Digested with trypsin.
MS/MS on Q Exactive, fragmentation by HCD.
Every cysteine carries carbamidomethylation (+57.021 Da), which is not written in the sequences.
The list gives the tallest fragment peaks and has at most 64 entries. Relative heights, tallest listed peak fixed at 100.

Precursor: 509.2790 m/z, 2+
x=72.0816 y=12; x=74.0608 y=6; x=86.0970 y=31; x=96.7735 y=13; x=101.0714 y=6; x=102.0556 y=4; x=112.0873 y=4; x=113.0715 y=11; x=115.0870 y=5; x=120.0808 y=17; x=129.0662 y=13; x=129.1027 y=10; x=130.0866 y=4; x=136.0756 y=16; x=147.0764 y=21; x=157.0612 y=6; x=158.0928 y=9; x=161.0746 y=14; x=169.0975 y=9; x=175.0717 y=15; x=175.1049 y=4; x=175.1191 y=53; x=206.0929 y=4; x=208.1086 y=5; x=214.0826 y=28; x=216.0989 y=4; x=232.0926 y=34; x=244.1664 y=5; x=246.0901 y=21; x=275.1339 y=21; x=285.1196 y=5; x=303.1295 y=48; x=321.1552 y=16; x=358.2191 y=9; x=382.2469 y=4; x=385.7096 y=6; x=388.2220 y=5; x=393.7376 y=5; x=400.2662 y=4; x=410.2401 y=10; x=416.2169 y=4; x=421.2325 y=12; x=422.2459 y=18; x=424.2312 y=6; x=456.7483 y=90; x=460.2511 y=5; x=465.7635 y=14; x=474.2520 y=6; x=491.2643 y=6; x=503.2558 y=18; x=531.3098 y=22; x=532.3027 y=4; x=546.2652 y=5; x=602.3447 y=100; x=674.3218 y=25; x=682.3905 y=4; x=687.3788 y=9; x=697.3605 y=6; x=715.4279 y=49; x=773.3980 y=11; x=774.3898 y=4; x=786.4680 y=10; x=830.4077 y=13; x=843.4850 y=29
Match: SSGAIAMRPK (prob. 0.99)
Mods: none; Elemental formula: C42H76N14O13S; Monoisotopic mass: 1016.5437 Da; Precursor mass error: -0.2 ppm; Bonds covered: 8 of 9; Residues the ladder does not order: P9-K10
Explained peaks: imm(L/I) 86.0970 | internal GA-CO 101.0714 | imm(R-NH3) 112.0873 | internal GA 129.0662 | y1-H2O+ 129.1027 | y1-NH3+ 130.0866 | a2+ 147.0764 | b2-H2O+ 157.0612 | b2+ 175.0717 | b3-H2O+ 214.0826 | internal SGA 216.0989 | b3+ 232.0926 | y2+ 244.1664 | a4+ 275.1339 | b4-H2O+ 285.1196 | b4+ 303.1295 | y6++ 358.2191 | a5+ 388.2220 | y7++ 393.7376 | y3+ 400.2662 | b5+ 416.2169 | y8++ 422.2459 | y9++ 465.7635 | y4+ 531.3098 | y5+ 602.3447 | y6+ 715.4279 | b8+ 774.3898 | y7+ 786.4680 | y8+ 843.4850